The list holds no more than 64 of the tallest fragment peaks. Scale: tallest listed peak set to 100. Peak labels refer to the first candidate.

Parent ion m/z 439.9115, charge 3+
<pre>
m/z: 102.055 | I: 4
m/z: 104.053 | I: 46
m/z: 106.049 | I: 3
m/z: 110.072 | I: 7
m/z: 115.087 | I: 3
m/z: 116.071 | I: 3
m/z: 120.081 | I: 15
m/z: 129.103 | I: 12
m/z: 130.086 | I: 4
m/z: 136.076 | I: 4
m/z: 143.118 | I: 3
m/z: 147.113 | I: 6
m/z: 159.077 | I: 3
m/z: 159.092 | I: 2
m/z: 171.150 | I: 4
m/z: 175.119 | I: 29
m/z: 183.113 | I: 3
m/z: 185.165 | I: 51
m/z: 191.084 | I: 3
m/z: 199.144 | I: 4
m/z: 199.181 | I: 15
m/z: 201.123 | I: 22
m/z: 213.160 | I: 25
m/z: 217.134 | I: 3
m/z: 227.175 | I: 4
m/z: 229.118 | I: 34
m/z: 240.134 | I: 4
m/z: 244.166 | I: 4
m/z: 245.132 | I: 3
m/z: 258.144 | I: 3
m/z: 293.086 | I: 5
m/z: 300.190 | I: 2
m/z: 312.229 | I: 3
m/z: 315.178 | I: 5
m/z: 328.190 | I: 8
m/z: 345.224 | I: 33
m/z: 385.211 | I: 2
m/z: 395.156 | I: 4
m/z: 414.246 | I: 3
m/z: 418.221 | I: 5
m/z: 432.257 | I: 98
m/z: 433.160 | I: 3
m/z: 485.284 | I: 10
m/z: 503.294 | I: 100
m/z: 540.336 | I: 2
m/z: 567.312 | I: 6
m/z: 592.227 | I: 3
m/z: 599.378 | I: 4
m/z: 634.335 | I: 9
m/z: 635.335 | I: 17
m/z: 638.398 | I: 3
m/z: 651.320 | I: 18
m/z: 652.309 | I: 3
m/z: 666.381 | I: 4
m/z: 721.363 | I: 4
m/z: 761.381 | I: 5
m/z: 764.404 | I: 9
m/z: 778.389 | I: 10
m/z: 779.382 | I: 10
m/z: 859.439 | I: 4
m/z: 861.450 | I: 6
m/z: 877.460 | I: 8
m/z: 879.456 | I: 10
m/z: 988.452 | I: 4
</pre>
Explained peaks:
y1 +R	175.119
y3 +GI	345.224
y4 +S	432.257
y5 +A	503.294
y6 +M	634.335
y7 +S	721.363
y8 +G	778.389
y9 +V	877.460
b2 +LV	213.160
b3 +V	312.229
b5 +EV	540.336
y4-H2O	414.246
y5-H2O	485.284
y9-H2O	859.439
b7-H2O	666.381
a2	185.165
AS internal	159.077
VV-CO internal	171.150
VV internal	199.144
VE-CO internal	201.123
VE internal	229.118
SGI-H2O internal	240.134
SGI internal	258.144
VEVG internal	385.211
imm(E)	102.055
imm(M)	104.053
Assignment: LVVEVGSMASGIR
Confidence in the match: 0.99
Modified residues: none; Calculated mass: 1316.7122 Da; Bond coverage: 10 of 12; Organism: Drosophila melanogaster; Residues the ladder does not order: L1-V2, G11-I12

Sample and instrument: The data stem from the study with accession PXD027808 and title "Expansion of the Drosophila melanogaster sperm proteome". Taxonomy: Drosophila melanogaster. Conditions of this sample: strain: w1118; material: sperm from seminal vesicles; time: 7 days old; medium: cornmeal medium. Digestion was done with trypsin. Instrument | Q Exactive.